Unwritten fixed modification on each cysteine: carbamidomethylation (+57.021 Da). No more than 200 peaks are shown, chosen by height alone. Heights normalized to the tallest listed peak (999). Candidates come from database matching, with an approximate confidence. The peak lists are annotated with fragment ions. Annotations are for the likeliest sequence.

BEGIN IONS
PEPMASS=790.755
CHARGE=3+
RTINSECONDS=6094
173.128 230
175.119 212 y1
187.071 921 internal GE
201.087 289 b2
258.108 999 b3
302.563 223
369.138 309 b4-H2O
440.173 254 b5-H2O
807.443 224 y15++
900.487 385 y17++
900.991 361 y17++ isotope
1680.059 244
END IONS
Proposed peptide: EAGEALSVGVVGNAAEVFPELRR
Chance of being right: 60%
Could also be: something unlisted (confidence 40%)
Observed mass: 2369.243 Da

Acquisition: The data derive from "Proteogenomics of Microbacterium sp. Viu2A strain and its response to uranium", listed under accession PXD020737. Sample source (organism): Microbacterium sp. Sample details: strain: Viu2A. Digestion protease: trypsin. Which instrument? Q Exactive HF.